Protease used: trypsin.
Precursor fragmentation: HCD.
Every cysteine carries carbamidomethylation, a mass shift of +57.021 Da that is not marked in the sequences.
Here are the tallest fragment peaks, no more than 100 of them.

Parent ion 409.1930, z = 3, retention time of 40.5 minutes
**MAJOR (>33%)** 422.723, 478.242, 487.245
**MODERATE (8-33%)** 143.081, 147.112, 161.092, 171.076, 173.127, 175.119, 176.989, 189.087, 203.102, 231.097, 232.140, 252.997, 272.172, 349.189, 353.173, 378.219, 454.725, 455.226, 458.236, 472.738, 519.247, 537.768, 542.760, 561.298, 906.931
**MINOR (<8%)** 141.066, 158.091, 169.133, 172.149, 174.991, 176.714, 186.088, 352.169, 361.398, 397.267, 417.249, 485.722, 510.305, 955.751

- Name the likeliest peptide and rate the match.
  STEFM(ox)RPEGR
Match probability: 99%

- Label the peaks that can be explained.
  158.09 = y1-NH3, 161.09 = a2, 171.08 = b2-H2O, 175.12 = y1, 189.09 = b2, 232.14 = y2, 422.72 = y7-CH4SO++, 454.73 = y7++, 458.24 = y4, 487.25 = y8-CH4SO++, 519.25 = y8++